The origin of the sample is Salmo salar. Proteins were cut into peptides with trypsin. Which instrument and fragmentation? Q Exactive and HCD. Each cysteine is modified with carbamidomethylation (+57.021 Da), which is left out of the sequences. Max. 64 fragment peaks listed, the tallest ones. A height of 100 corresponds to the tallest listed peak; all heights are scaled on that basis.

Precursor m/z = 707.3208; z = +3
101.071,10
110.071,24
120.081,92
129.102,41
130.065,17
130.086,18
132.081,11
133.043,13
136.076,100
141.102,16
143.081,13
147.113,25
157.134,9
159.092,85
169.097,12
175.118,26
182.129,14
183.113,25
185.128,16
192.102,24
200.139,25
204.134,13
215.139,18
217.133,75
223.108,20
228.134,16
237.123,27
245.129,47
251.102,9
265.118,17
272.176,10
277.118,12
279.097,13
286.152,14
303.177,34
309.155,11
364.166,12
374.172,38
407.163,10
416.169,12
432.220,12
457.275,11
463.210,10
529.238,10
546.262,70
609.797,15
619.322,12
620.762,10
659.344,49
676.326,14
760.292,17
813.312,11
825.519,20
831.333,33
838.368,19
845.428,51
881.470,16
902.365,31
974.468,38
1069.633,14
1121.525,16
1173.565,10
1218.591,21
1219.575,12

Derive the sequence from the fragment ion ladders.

The precursor sits at m/z 707.3208 with charge 3+, so the neutral mass is 2118.941 Da.

y ladder from the C-terminus, baseline water + proton = 19.018:
y1 175.118: +156.100 = R
y2 303.177: +128.059 = Q
y3 432.220: +129.043 = E
y4 546.262: +114.042 = N
y5 659.344: +113.082 = L/I
y6 845.428: +186.084 = W
y7 974.468: +129.040 = E
y8 1121.525: +147.057 = F
y9 1218.591: +97.066 = P
Delta (MH+ - last y): 901.36 = a stretch of undetermined residues

The b series goes from the N-terminus, and its starting value is a proton (1.007):
b(n) 760.292: +759.285 = a stretch of undetermined residues
b(n) 831.333: +71.041 = A
b(n) 902.365: +71.032 = A

These singly charged ions give only part of the sequence: (759.285 Da)AAPFEWLNEQR. Any L could be I.

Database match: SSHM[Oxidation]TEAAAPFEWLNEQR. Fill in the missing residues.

759.285 = SSHM[Oxidation]TEA (calculated 759.286)
Calculated mass 2118.943 Da; observed 2118.941 Da.

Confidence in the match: near certain
Fragment matches: 175.118 -> y1, 303.177 -> y2, 432.220 -> y3, 546.262 -> y4, 659.344 -> y5, 845.428 -> y6, 974.468 -> y7, 1121.525 -> y8, 1218.591 -> y9, 609.797 -> y9++, 760.292 -> b7, 831.333 -> b8, 416.169 -> b8++, 902.365 -> b9, 286.152 -> y2-NH3, 529.238 -> y4-NH3, 265.118 -> y4-NH3++, 813.312 -> b8-H2O, 407.163 -> b8-H2O++, 838.368 -> b9-CH4SO, 141.102 -> int. AP-CO, 143.081 -> int. AA, 169.097 -> int. AP, 200.139 -> int. LN-CO, 217.133 -> int. PF-CO, 228.134 -> int. LN, 245.129 -> int. PF, 277.118 -> int. FE, 374.172 -> int. PFE, 101.071 -> imm(Q), 110.071 -> imm(H), 120.081 -> imm(F), 159.092 -> imm(W)